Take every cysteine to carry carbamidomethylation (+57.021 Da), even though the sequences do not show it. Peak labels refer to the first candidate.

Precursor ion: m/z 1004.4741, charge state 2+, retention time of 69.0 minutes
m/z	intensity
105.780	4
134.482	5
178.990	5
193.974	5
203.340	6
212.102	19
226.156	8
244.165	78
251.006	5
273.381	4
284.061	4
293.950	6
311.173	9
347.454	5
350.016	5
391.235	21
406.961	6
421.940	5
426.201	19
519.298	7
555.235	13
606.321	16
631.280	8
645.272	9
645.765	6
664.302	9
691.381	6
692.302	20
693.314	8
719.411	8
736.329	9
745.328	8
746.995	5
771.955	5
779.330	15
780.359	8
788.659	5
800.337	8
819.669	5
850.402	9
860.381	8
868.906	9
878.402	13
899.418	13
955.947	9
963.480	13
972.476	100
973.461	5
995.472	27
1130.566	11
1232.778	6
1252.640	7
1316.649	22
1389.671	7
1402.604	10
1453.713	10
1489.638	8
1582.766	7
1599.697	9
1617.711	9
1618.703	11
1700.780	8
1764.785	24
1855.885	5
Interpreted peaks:
244.165  y2 +PK
391.235  y3 +F
519.298  y4 +Q
606.321  y5 +S
719.411  y6 +L
1130.566  y9 +M[+15.9949]TY
1316.649  y11 +SV
1453.713  y12 +H
1582.766  y13 +E
955.947  y16²⁺ +NVD
212.102  b2 +PN
311.173  b3 +V
426.201  b4 +D
555.235  b5 +E
692.302  b6 +H
779.330  b7 +S
878.402  b8 +V
645.272  b11²⁺ +M[+15.9949]TY
1402.604  b12 +L
1489.638  b13 +S
745.328  b13²⁺
1617.711  b14 +Q
1764.785  b15 +F
226.156  y2-H2O
860.381  b8-H2O
693.314  b12-NH3²⁺
736.329  b13-H2O²⁺
1599.697  b14-H2O
1700.780  b15-CH4SO
664.302  a6
850.402  a8
972.476  precursor-CH4SO²⁺
995.472  precursor-H2O²⁺
1618.703  b14+i
Candidates:
#1 PNVDEHSVM[+15.9949]TYLSQFPK 99%
Modified residues: oxidation on M9; Chemical formula: C89H134N22O29S; Calculated monoisotopic mass: 2006.9408 Da; Intensity explained: 75%; Bond coverage: 13 of 16; Order not shown by the fragments: M9-Y11, P16-K17

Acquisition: This sample is of Homo sapiens origin. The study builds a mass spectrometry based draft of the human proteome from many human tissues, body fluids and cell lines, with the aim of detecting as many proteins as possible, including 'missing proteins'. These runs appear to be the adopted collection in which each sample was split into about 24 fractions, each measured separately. Fragmentation was done with HCD.